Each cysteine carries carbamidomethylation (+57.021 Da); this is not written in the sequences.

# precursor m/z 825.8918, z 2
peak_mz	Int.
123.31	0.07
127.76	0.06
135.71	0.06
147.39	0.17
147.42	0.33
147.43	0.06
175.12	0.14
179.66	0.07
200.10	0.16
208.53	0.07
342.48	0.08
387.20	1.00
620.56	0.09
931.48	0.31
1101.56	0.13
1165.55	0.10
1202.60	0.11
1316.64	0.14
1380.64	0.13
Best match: GAAAGGTSM(+15.99)GSSTLVPDR
ID confidence: probable
Modified residues: oxidation on M9
Elemental formula: C65H111N21O27S
Backbone bonds with an ion: 6 of 17
From protein: HECT-type E3 ubiquitin transferase (LOC113492745, A0A7E5VD20)
Position in protein: 1483-1500
Taxon: Trichoplusia ni
Observed mass: 1649.769 Da
Stretches of unproven order: G1-A3, G5-T7, S8-M9, G10-V15, P16-D17
Explained peaks: 175.12: y1+; 387.20: y3+; 931.48: y9+; 1165.55: y11+; 1380.64: y14+; 200.10: b3+; 1101.56: y11-CH4SO+; 1202.60: y12-CH4SO+; 1316.64: y14-CH4SO+

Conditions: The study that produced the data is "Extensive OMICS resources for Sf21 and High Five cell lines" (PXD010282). The study covers Spodoptera frugiperda and Trichoplusia ni. Conditions of this sample: strain: High Five; material: cells; extract: tryptic peptides, high pH reversed-phase prefractionated; method: MaxQuant Andromeda peak list, HCD FTMS. The peptides come from proteins digested with trypsin. Fragment m/z values are singly charged equivalents where a charge could be assigned, and as recorded otherwise.